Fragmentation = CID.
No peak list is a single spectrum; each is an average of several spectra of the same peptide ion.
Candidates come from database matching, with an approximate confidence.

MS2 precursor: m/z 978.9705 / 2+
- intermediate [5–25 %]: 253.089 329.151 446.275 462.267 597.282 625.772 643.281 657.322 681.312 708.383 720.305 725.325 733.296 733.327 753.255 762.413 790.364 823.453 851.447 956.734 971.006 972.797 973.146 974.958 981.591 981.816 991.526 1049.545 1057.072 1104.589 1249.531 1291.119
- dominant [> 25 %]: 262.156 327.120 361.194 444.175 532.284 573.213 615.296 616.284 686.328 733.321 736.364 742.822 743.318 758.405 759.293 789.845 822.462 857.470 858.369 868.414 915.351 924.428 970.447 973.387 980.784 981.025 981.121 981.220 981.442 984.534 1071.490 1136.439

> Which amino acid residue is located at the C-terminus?
That is lysine (K).

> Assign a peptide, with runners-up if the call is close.
RGDDEWVDYIFSLVDK
Assignment confidence: firm
Close rivals: none

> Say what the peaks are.
329.151 b3; 361.194 y3; 444.175 b4; 573.213 b5; 708.383 y6; 733.321 b12-H2O^2; 759.293 b6; 789.845 b13-H2O^2; 790.364 b13-NH3^2; 858.369 b7; 970.447 precursor-NH3^2; 973.387 b8; 984.534 y8; 1136.439 b9; 1249.531 b10

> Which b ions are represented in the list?
b3, b4, b5, b6, b7, b8, b9 and b10.

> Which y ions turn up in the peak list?
y3, y6 and y8.

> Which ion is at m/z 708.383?
m/z 708.383 corresponds to y6, i.e. the last 6 residues (FSLVDK), charge 1+.